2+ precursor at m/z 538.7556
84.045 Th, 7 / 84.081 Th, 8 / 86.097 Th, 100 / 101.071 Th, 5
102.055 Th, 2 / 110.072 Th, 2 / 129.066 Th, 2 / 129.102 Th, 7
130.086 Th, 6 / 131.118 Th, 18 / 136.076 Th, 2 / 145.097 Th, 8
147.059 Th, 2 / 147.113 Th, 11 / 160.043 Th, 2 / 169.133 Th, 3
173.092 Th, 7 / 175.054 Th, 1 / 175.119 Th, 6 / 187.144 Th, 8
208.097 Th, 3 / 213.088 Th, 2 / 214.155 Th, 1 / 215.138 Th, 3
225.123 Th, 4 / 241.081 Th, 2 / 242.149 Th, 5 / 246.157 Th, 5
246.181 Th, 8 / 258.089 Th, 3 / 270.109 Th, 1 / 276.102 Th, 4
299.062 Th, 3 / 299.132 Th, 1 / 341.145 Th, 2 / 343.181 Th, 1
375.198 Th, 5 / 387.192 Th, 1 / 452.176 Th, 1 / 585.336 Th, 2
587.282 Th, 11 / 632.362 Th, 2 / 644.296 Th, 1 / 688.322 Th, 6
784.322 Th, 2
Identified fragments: 175.12 y1+; 246.16 y2+; 375.20 y3+; 688.32 y6+; 175.05 b2+; 276.10 b3+; 587.28 b6+; 258.09 b3-H2O+; 147.06 a2+; 145.10 internal AT-CO; 173.09 internal AT; 187.14 internal TI-CO; 213.09 internal PD; 215.14 internal TI; 84.05 immonium E-H2O; 86.10 immonium L/I; 102.06 immonium E
Matches:
1. CATITPDEAR	99%
PTMs: none
Molecular formula: C43H73N13O17S
Theoretical neutral mass: 1075.4968 Da
Error: -0.2 ppm
Matched intensity: 63%
Backbone bonds with an ion: 7 of 9
Taxon: Mus musculus
Precursor neutral mass: 1075.497 Da
Residues whose order the peaks leave open: C1-A2, T5-P6

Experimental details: Organism: Mus musculus. Conditions of this sample: material: heart mitochondria; extract: digitonin, BN-PAGE gel slices. Proteins were digested with trypsin. The mass spectrometer used for acquisition was Q Exactive. Charge deconvolution was applied to those fragments whose charge was readable.